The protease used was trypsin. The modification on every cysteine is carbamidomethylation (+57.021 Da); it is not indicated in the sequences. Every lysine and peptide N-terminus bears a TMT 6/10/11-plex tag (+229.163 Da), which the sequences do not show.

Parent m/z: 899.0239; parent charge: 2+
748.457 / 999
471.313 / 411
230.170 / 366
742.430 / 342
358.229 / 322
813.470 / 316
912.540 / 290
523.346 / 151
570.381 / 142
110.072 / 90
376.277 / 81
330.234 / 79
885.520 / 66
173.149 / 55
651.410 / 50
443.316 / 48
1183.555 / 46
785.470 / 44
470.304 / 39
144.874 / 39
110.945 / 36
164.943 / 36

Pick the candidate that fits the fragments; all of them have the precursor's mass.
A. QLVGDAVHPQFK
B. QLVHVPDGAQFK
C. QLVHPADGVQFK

(A)

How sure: confident
Identified fragments: y1 at 376.277, y2 at 523.346, y3 at 651.410, y4 at 748.457, y5 at 885.520, b1 at 358.229, b2 at 471.313, b3 at 570.381, b5 at 742.430, b6 at 813.470, b7 at 912.540, a1 at 330.234, a2 at 443.316, a6 at 785.470, imm. H at 110.072, cleaved tag at 230.170